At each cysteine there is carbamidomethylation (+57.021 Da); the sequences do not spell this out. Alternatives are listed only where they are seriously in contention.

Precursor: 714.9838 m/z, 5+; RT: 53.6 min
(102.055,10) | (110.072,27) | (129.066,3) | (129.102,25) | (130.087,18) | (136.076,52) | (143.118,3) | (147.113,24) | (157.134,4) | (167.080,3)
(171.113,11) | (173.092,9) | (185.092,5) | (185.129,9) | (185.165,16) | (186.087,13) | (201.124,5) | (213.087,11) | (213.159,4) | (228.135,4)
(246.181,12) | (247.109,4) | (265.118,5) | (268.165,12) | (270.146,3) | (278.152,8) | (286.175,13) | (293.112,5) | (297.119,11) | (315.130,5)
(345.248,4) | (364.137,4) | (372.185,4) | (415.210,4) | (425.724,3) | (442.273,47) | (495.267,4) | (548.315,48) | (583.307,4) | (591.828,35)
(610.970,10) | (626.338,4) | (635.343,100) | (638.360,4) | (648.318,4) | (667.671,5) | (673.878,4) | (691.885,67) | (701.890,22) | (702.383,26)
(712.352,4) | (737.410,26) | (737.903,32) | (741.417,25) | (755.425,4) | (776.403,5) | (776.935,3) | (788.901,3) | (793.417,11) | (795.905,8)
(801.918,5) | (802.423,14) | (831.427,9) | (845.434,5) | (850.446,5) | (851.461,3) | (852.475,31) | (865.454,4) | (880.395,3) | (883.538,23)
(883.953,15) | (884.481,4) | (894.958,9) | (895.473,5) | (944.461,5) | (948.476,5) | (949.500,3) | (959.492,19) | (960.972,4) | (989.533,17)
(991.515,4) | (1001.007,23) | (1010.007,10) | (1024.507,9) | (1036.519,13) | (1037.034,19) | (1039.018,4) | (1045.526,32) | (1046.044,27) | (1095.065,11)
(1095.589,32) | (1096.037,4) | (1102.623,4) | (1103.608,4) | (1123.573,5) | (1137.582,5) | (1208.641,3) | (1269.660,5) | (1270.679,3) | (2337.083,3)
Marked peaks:
147.113 y1 +K
246.181 y2 +V
345.248 y3 +V
883.538 y8
442.273 y8^2+
548.315 y10^2+ +PD
591.828 y11^2+ +S
1269.660 y12 +S
635.343 y12^2+
691.885 y13^2+ +I
741.417 y14^2+ +V
776.935 y15^2+ +A
171.113 b2 +IG
268.165 b3 +P
583.307 b6 +SEV
712.352 b7 +E
795.905 b15^2+
845.434 b16^2+ +V
894.958 b17^2+ +V
959.492 b18^2+ +E
1010.007 b19^2+ +T
1045.526 b20^2+ +A
1095.065 b21^2+ +V
129.102 y1-H2O
130.087 y1-NH3
626.338 y12-H2O^2+
880.395 b9-NH3
1001.007 b19-H2O^2+
1036.519 b20-H2O^2+
1037.034 b20-NH3^2+
143.118 a2
157.134 internal AL-CO
167.080 internal PS-H2O
173.092 internal TA
185.092 internal PS
185.129 internal AL
185.165 internal VI-CO
186.087 internal NA
201.124 internal IS
213.087 internal PD
213.159 internal VI
297.119 internal ENA-H2O
315.130 internal ENA
638.360 internal PVRGEV
102.055 immonium E
110.072 immonium H
Possible identities: {"IGPSEVENALM(+15.99)KHPAVVETAVISSPDPVRGEVVK": "very strong"}
Elemental formula: C156H260N42O51S | Precursor error: +1.8 ppm | Backbone bonds with an ion: 18 of 33 | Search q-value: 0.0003 | Protein: Acyl-coenzyme A synthetase ACSM2B, mitochondrial (ACSM2B, Q68CK6) | Protein positions: 473-506 | Neutral mass: 3569.883 Da

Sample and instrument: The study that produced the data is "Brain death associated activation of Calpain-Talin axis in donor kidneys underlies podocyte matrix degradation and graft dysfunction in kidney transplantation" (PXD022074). This one is from Homo sapiens. Recorded for this sample: run type: fraction series; material: kidney cortex biopsy, pooled; fraction: gel slice 12. Digestion: trypsin. Acquired on Q Exactive HF.